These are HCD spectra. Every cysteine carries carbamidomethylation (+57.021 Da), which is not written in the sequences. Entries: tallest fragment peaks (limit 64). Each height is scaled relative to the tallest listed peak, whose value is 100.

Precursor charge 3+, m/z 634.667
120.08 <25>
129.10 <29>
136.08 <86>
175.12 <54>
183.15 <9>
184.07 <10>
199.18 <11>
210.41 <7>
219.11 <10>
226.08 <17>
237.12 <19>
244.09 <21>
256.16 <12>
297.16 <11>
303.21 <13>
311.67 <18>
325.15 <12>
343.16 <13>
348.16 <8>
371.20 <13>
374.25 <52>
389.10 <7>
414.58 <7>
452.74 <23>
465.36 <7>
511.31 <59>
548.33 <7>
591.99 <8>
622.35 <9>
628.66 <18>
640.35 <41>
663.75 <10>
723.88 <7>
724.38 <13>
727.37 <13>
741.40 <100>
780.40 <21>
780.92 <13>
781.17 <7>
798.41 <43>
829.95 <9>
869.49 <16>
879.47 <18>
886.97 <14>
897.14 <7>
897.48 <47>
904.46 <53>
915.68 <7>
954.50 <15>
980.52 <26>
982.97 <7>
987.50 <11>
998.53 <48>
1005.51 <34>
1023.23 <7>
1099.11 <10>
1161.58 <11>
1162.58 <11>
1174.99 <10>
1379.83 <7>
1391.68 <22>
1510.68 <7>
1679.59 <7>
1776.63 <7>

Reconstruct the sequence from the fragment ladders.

The precursor appears at m/z 634.667 with charge 3+; its neutral mass is 1900.979 Da.

Here is the y series, read from the C-terminus and starting from water plus a proton (19.018):
y1 175.12: +156.10 = R
y2 303.21: +128.09 = K
y3 374.25: +71.04 = A
y4 511.31: +137.06 = H
y5 640.35: +129.04 = E
y6 741.40: +101.05 = T
y7 904.46: +163.06 = Y
y8 1005.51: +101.05 = T
Last y ion to MH+: 896.48 = a gap, not read here

b ladder from the N-terminus, baseline proton = 1.007:
b2 244.09: +243.08 = a gap that could be D + Q, or E + N, or G + W
b3 343.16: +99.07 = V
b(n) 727.37: +384.21 = a gap, not read here
b(n) 798.41: +71.04 = A
b(n) 897.48: +99.07 = V
b(n) 998.53: +101.05 = T
b(n) 1161.58: +163.05 = Y
b(n) 1391.68: +230.10 = a gap that could be E + T, or M + V

Combined: [gap 243.08]V[gap 384.21]AVTYTEHAKR. These steps give only the mass of each gap.

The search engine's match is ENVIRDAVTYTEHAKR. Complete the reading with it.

243.08: EN, 243.086 by calculation
384.21: IRD, 384.212 by calculation
The whole peptide comes to 1900.976 Da, against 1900.979 measured.

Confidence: almost certain, 99%
Peaks accounted for:
175.12 → y1
303.21 → y2
374.25 → y3
511.31 → y4
256.16 → y4 2+
640.35 → y5
741.40 → y6
371.20 → y6 2+
904.46 → y7
452.74 → y7 2+
1005.51 → y8
723.88 → y12 2+
829.95 → y14 2+
886.97 → y15 2+
244.09 → b2
343.16 → b3
727.37 → b6
798.41 → b7
897.48 → b8
998.53 → b9
1161.58 → b10
1391.68 → b12
622.35 → y5-H2O
311.67 → y5-H2O 2+
724.38 → y6-NH3
987.50 → y8-H2O
226.08 → b2-H2O
325.15 → b3-H2O
879.47 → b8-H2O
980.52 → b9-H2O
869.49 → a8
628.66 → p-H2O 3+
136.08 → imm(Y)
1162.58 → b10 isotope